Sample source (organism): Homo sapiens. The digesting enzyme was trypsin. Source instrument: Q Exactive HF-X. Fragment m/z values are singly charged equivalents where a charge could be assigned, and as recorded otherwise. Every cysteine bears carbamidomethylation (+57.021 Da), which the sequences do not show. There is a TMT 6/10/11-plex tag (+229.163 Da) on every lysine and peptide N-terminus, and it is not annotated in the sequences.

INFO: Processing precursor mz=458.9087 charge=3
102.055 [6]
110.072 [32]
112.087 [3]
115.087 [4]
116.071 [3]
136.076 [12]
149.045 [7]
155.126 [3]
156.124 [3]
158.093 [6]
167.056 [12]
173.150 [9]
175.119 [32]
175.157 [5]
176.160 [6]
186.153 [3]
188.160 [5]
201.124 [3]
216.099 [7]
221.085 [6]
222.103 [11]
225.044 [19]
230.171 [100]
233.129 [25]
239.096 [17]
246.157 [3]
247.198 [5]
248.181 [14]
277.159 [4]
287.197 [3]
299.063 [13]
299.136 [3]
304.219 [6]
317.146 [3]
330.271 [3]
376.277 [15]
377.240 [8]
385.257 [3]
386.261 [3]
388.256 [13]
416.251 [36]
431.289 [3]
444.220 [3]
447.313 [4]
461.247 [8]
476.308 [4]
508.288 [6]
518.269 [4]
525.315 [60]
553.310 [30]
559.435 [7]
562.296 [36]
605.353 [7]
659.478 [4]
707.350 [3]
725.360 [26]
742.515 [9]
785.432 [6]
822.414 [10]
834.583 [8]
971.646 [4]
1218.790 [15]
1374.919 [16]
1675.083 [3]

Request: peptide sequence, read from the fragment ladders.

A precursor at m/z 458.9087 with charge 3+ means a neutral mass of 1373.704 Da.

y series, C-terminal end first, starting from the mass of water plus a proton (19.018):
y1 175.119: +156.101 = R
y2 246.157: +71.038 = A
y4 461.247: +215.090 = a gap (could be N + T, or Q + S, in either order)
y5 562.296: +101.049 = T
y6 725.360: +163.064 = Y
y7 822.414: +97.054 = P
MH+ - last y ion: 552.30 = a gap (could be H + W, after taking off the terminal +229.16, in either order)

b ladder, read from the N-terminal end, beginning with a proton (1.007):
b1 416.251: +415.244 = W with the terminal +229.16
b2 553.310: +137.059 = H

From these steps alone: WHPYT[215.090]AR.

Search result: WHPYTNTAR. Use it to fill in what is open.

The gap of 215.090 is NT, calculated 215.091.
The whole peptide comes to 1373.704 Da, against 1373.704 measured.

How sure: near certain
Peak labels: tag ion at 230.17; a2 at 525.32; y5 at 562.30; b1 at 416.25; immonium H at 110.07; y1 at 175.12; b2 at 553.31; y6 at 725.36; a1 at 388.26; immonium Y at 136.08; y7 at 822.41; y4 at 461.25; TN internal at 216.10; y1-NH3 at 158.09; b2^2 at 277.16; y6-H2O at 707.35; immonium R-NH3 at 112.09; TNT-H2O internal at 299.14; y4-NH3 at 444.22; y2 at 246.16; TNT internal at 317.15